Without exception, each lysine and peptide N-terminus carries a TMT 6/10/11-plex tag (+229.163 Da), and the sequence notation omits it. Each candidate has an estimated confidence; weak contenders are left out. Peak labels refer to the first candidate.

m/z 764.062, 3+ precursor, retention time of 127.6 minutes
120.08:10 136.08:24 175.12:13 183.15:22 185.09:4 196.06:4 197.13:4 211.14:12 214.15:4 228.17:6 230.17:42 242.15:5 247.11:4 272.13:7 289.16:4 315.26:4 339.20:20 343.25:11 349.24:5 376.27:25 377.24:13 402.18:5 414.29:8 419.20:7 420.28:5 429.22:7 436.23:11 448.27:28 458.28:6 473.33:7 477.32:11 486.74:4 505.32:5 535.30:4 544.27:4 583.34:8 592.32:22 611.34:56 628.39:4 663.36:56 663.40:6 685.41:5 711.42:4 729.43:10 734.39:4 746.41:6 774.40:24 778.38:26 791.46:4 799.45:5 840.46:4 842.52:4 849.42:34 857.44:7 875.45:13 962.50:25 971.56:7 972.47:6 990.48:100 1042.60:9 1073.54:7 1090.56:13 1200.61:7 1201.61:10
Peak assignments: 175.12 is y1 | 289.16 is y2 | 436.23 is y3 | 535.30 is y4 | 592.32 is y5 | 663.36 is y6 | 778.38 is y7 | 849.42 is y8 | 962.50 is y9 | 1090.56 is y10 | 377.24 is b1 | 448.27 is b2 | 611.34 is b3 | 774.40 is b4 | 875.45 is b5 | 990.48 is b6 | 1200.61 is b8 | 272.13 is y2-NH3 | 419.20 is y3-NH3 | 1073.54 is y10-NH3 | 857.44 is b5-H2O | 972.47 is b6-H2O | 349.24 is a1 | 420.28 is a2 | 583.34 is a3 | 746.41 is a4 | 183.15 is internal PL-CO | 211.14 is internal PL | 214.15 is internal LQ-CO | 242.15 is internal LQ | 339.20 is internal PLQ | 120.08 is immonium F | 136.08 is immonium Y | 230.17 is tag ion | 1201.61 is b8 M+1
Call: FAYYTDPLQLADAGVFNR
Conf.: very strong
Modified residues: only the fixed ones; Theoretical neutral mass: 2289.1633 Da; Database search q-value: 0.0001; Taxon: Drosophila melanogaster; Neutral mass: 2289.164 Da

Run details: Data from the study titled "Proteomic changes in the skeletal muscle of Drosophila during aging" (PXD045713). The sample material stems from Drosophila melanogaster. Experimental condition: run type: fraction series; strain: w1118; material: thorax (skeletal muscle), male; mixed conditions: age 1 week and 8 weeks; fraction: 6. Proteolytic enzyme: trypsin. Precursors were fragmented using HCD; instrument: Orbitrap Fusion.